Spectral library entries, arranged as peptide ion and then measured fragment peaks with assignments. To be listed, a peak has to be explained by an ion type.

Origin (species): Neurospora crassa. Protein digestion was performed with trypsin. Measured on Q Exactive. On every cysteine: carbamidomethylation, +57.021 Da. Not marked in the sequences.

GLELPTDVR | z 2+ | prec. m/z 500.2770
(102.06, 13) immonium E; (143.12, 88) a2; (158.09, 5) y1-NH3; (171.11, 71) b2; (175.12, 29) y1
(181.10, 3) internal PT-H2O; (183.15, 13) internal LP-CO; (199.11, 2) internal PT; (211.14, 6) internal LP; (257.16, 6) y2-NH3
(274.19, 100) y2; (294.16, 12) y5^2; (300.15, 23) b3; (314.13, 7) internal PTD; (389.21, 3) y3
(490.26, 5) y4; (570.29, 7) y5-NH3; (587.31, 64) y5; (700.40, 14) y6; (829.44, 12) y7
Confidence: 99%

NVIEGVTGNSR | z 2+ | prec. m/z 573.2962
(102.06, 5) immonium E; (158.09, 5) y1-NH3; (159.08, 3) internal TG; (175.12, 15) y1; (185.16, 11) internal VI-CO
(186.12, 100) a2; (213.16, 4) internal VI; (214.12, 48) b2; (215.14, 10) internal IE-CO; (243.13, 16) internal IE
(300.15, 5) internal IEG; (327.20, 10) b3; (372.19, 4) internal VTGN; (433.21, 10) y4; (534.26, 21) y5
(633.33, 6) y6; (690.35, 51) y7; (819.40, 49) y8; (932.48, 47) y9
Confidence: 99%

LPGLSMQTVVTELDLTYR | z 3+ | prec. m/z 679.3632
(101.07, 19) immonium Q; (102.06, 16) immonium E; (136.08, 12) immonium Y; (155.08, 18) internal PG; (173.13, 38) internal LS-CO
(175.12, 40) y1; (183.11, 18) internal LS-H2O; (201.12, 26) internal LS; (203.10, 23) internal TE-CO; (231.10, 28) internal TE
(268.17, 17) b3; (321.15, 13) y2-NH3; (338.18, 20) y2; (439.23, 36) y3; (552.31, 92) y4
(599.32, 15) b6; (614.29, 22) internal PGLSMQ; (667.34, 100) y5; (727.38, 21) b7; (780.42, 71) y6
(810.42, 52) b8-H2O; (828.42, 27) b8; (909.47, 46) y7; (927.50, 23) b9; (1010.52, 76) y8
(1109.58, 43) y9
Confidence: 99%

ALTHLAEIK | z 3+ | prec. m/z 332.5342
(110.07, 49) immonium H; (129.10, 100) y1-H2O; (130.09, 30) y1-NH3; (147.11, 35) y1; (157.13, 30) a2
(185.13, 11) b2; (260.20, 21) y2; (314.17, 11) internal LAE; (334.19, 7) internal LTH-H2O; (352.20, 11) internal LTH
(355.71, 8) y6^2; (423.24, 5) b4; (451.23, 10) internal HLAE; (460.28, 9) y4; (573.36, 13) y5
Confidence: 99%

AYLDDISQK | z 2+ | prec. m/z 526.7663
(129.10, 12) y1-H2O; (130.09, 4) y1-NH3; (136.08, 100) immonium Y; (147.11, 8) y1; (173.13, 3) internal IS-CO
(201.12, 7) internal IS; (207.11, 69) a2; (216.10, 5) internal SQ; (229.12, 4) internal LD; (235.11, 17) b2
(257.16, 5) y2-H2O; (258.14, 8) y2-NH3; (275.17, 6) y2; (344.14, 15) internal LDD; (362.20, 21) y3
(431.18, 1) internal DDIS; (475.29, 12) y4; (590.32, 8) y5; (705.34, 19) y6; (818.43, 15) y7
Confidence: 99%